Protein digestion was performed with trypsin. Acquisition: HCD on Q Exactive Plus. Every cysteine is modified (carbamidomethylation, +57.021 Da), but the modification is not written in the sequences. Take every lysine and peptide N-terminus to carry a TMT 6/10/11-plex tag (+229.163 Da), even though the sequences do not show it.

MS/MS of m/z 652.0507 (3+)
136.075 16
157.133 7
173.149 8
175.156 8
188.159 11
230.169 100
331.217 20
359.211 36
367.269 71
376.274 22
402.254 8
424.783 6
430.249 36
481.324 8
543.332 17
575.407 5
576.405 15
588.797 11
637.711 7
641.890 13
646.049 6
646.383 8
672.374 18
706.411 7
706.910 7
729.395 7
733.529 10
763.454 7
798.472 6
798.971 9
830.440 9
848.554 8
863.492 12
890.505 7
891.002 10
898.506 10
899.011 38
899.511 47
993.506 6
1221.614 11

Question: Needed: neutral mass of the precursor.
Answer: It comes to 1953.130 Da, via (m/z − 1.00728) × 3.

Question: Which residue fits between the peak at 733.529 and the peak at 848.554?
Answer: Spacing 115.025 -> aspartate (D), residue mass 115.027.

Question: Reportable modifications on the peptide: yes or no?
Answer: No modifications to list.

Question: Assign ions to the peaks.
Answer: 376.274: y1, 733.529: y2, 367.269: y2 2+, 848.554: y3, 424.783: y3 2+, 481.324: y4 2+, 641.890: y7 2+, 706.411: y8 2+, 798.472: y10 2+, 359.211: b1, 430.249: b2, 543.332: b3, 672.374: b4, 729.395: b5, 830.440: b6, 993.506: b7, 1221.614: b9, 331.217: a1, 402.254: a2, 646.049: precursor-H2O 3+, 136.075: immonium Y, 230.169: whole tag, 646.383: precursor-H2O 3+ isotope, 706.910: y8 2+ isotope, 798.971: y10 2+ isotope

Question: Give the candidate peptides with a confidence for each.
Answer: EAIEGTYIDKK
Probability correct: 99%
Other possibilities: n/a

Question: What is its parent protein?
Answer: Small ribosomal subunit protein uS17 (Rps11, P62281), residues 49 to 59 (not unique: other genes encoding it, 1).